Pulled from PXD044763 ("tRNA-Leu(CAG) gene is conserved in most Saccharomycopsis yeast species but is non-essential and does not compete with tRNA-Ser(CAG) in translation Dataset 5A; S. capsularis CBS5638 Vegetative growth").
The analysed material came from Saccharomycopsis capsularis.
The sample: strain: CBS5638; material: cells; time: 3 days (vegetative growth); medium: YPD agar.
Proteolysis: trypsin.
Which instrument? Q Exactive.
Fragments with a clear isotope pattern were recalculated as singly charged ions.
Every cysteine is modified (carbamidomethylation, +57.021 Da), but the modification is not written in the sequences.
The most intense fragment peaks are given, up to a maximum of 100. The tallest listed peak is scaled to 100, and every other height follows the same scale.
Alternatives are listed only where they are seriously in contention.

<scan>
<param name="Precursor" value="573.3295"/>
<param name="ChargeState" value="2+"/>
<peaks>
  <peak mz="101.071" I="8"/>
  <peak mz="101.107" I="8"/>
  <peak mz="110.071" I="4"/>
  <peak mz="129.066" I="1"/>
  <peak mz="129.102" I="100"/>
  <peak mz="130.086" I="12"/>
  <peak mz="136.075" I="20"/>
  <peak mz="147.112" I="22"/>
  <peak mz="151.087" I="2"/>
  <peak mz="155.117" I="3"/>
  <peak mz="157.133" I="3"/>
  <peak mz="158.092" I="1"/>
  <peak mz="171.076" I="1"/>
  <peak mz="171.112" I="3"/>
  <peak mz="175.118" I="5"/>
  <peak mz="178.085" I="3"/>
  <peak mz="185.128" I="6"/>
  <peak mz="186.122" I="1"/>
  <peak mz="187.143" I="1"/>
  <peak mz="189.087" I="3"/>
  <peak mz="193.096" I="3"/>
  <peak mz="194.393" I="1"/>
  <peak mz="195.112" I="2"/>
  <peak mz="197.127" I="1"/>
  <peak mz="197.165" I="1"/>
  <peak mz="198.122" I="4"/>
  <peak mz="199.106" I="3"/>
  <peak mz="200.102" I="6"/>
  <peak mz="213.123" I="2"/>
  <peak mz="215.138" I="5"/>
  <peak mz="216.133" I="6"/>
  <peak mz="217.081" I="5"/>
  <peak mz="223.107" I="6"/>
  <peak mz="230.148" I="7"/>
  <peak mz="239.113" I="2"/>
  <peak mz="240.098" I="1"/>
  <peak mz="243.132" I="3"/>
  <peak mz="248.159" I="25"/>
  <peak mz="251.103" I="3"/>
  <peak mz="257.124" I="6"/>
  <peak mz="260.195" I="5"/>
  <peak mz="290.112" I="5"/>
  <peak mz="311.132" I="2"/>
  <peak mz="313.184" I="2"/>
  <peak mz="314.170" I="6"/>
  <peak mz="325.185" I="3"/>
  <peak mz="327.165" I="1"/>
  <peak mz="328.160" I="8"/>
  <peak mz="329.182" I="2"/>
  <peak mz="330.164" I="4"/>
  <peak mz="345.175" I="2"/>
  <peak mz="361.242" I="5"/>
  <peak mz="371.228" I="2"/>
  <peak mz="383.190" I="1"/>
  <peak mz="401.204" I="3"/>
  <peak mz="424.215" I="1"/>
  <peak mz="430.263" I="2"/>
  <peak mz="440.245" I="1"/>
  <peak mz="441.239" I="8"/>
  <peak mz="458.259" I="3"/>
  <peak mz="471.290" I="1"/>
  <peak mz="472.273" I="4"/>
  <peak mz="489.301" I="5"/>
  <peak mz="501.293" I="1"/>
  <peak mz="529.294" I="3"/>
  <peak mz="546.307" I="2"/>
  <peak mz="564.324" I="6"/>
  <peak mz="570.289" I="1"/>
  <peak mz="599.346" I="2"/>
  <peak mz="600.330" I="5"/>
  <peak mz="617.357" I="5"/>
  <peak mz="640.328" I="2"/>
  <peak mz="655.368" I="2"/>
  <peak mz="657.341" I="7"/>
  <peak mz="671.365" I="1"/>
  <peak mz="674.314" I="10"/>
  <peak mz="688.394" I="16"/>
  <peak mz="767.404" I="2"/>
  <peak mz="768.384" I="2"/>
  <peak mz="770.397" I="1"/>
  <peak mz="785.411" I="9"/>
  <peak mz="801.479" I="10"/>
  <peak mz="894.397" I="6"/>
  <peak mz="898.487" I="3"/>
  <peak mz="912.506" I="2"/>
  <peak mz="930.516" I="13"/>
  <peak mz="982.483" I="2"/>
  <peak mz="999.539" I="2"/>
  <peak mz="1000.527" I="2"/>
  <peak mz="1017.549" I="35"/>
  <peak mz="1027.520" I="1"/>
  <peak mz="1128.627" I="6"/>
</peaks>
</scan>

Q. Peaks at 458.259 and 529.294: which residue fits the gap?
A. The residue matching the gap of 71.035 is alanine (A), residue mass 71.037.

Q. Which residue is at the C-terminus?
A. Lysine, symbol K.

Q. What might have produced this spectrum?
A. KSELAQQITK (prob. 99%)

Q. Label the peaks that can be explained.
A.
imm. Q 101.071
a1 101.107
y1-H2O 129.102
y1-NH3 130.086
y1 147.112
LA-CO internal 157.133
LA internal 185.128
IT-CO internal 187.143
SE-CO internal 189.087
IT-H2O internal 197.127
b2-H2O 198.122
b2-NH3 199.106
AQ internal 200.102
IT internal 215.138
b2 216.133
SE internal 217.081
y2-H2O 230.148
EL internal 243.132
y2 248.159
QQ internal 257.124
LAQ internal 313.184
ELA internal 314.170
b3-H2O 327.165
AQQ internal 328.160
b6²⁺ 329.182
SEL internal 330.164
b3 345.175
y3 361.242
a4 430.263
b4-H2O 440.245
b4 458.259
y4-H2O 471.290
y4-NH3 472.273
y4 489.301
b5 529.294
prec-H2O²⁺ 564.324
y5-H2O 599.346
y5-NH3 600.330
y5 617.357
b6-NH3 640.328
y6-NH3 671.365
y6 688.394
b7-H2O 767.404
b7-NH3 768.384
b7 785.411
y7 801.479
b8 898.487
y8-H2O 912.506
y8 930.516
b9 999.539
y9-NH3 1000.527
y9 1017.549

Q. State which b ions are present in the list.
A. b2, b3, b4, b5, b6, b7, b8 and b9.

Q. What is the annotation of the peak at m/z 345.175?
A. The annotation at m/z 345.175 is b3, which stands for the first 3 residues (KSE), charge 1+.

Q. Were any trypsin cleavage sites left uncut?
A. The sequence shows 1: after K1.

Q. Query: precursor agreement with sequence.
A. We calculate m/z 573.3299, so the error is -0.6 ppm.